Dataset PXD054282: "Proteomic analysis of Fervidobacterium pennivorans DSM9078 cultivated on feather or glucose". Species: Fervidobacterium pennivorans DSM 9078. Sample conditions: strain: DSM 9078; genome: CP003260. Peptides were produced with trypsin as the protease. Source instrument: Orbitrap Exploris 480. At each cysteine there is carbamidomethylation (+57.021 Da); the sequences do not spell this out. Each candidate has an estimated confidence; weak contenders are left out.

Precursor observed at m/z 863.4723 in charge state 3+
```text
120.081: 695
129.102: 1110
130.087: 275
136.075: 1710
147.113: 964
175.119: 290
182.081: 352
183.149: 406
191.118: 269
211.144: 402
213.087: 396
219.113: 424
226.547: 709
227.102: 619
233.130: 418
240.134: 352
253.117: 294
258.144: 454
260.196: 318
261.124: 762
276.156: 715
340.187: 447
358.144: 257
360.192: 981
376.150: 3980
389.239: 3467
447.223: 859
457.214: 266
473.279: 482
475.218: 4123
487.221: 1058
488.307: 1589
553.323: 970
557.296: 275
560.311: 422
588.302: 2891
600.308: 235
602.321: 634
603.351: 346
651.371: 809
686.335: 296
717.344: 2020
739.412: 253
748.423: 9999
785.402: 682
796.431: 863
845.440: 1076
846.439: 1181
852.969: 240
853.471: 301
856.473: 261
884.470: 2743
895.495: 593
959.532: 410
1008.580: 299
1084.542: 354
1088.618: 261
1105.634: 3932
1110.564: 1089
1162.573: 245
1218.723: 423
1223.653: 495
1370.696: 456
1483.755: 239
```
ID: KEEGIEVVPEIM[+15.9949]IPLVGHVNELK [confident, 98%]
PTMs: oxidation on M12 | Intensity explained: 36% | Cleavages seen: 16 of 22 | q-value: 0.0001 | Source protein: Pyruvate, phosphate dikinase (Ferpe_0884, H9UBV4) | Protein's organism: Fervidobacterium pennivorans | Order taken from the database: K1-E2, E3-I5, P9-E10, H18-N20
Peak identities:
```text
120.081: 695 ?
129.102: 1110 y1-H2O
130.087: 275 y1-NH3
136.075: 1710 ?
147.113: 964 y1
175.119: 290 ?
182.081: 352 ?
183.149: 406 ?
191.118: 269 ?
211.144: 402 ?
213.087: 396 ?
219.113: 424 ?
226.547: 709 ?
227.102: 619 ?
233.130: 418 ?
240.134: 352 b2-H2O
253.117: 294 ?
258.144: 454 b2
260.196: 318 y2
261.124: 762 ?
276.156: 715 ?
340.187: 447 internal-PEI
358.144: 257 ?
360.192: 981 ?
376.150: 3980 ?
389.239: 3467 y3
447.223: 859 ?
457.214: 266 ?
473.279: 482 ?
475.218: 4123 ?
487.221: 1058 internal-PEIM[+15.9949]
488.307: 1589 ?
553.323: 970 y10 2+
557.296: 275 b5
560.311: 422 ?
588.302: 2891 ?
600.308: 235 internal-PEIM[+15.9949]I
602.321: 634 ?
603.351: 346 ?
651.371: 809 ?
686.335: 296 b6
717.344: 2020 ?
739.412: 253 y6
748.423: 9999 ?
785.402: 682 b7
796.431: 863 y7
845.440: 1076 ?
846.439: 1181 ?
852.969: 240 y15 2+
853.471: 301 y15 2+ 13C
856.473: 261 a8
884.470: 2743 b8
895.495: 593 y8
959.532: 410 ?
1008.580: 299 y9
1084.542: 354 ?
1088.618: 261 y10-NH3
1105.634: 3932 y10
1110.564: 1089 b10
1162.573: 245 ?
1218.723: 423 y11
1223.653: 495 b11
1370.696: 456 b12
1483.755: 239 b13
```